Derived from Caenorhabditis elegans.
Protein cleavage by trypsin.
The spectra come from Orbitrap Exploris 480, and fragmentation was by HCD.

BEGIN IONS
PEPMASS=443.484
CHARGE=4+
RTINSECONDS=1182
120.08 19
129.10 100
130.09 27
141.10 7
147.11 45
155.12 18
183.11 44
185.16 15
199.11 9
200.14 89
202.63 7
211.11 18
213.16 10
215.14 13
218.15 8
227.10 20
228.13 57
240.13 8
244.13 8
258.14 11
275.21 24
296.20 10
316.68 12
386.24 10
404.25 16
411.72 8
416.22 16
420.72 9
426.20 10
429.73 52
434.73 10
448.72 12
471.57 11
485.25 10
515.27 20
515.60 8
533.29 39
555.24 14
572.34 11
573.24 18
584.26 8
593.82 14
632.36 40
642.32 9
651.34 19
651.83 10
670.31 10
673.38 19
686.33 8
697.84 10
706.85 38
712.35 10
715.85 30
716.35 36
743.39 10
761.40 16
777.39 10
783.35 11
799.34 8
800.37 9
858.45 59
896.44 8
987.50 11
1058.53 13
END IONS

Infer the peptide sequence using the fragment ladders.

The precursor ion at m/z 443.484 carries charge 4+, so its neutral mass is 1769.907 Da.

y ions in order from the C-terminus, measured from water plus a proton (19.018):
y1 147.11: +128.09 = K
y2 275.21: +128.10 = K
y3 404.25: +129.04 = E
y4 533.29: +129.04 = E
y5 632.36: +99.07 = V
y6 761.40: +129.04 = E
y7 858.45: +97.05 = P
y8 987.50: +129.05 = E
y9 1058.53: +71.03 = A
MH+ - last y ion: 712.38 = a stretch that the mass alone does not identify

Sequence with mass gaps: [712.38]AEPEVEEKK.

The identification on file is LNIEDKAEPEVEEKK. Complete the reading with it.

Gap 712.38 -> LNIEDK (712.376)
Total: 1769.905 Da calculated, 1769.907 Da from the precursor.

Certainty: 99%
Matched peaks: 129.10 [y1-H2O] | 200.14 [a2] | 858.45 [y7] | 228.13 [b2] | 429.73 [y7++] | 147.11 [y1] | 632.36 [y5] | 533.29 [y4] | 706.85 [y12-H2O++] | 716.35 [y12++ isotope] | 715.85 [y12++] | 130.09 [y1-NH3] | 275.21 [y2] | 227.10 [int. EP] | 211.11 [b2-NH3] | 404.25 [y3] | 761.40 [y6] | 593.82 [y10++] | 1058.53 [y9] | 316.68 [y5++] | 448.72 [b8-NH3++] | 258.14 [y4-H2O++] | 987.50 [y8] | 386.24 [y3-H2O] | 712.35 [int. PEVEEK] | 743.39 [y6-H2O] | 485.25 [y8-H2O++] | 420.72 [y7-H2O++] | 199.11 [int. EP-CO] | 642.32 [y11-H2O++] | 244.13 [int. DK] | 584.26 [int. PEVEE] | 896.44 [b8-NH3] | 202.63 [y3++]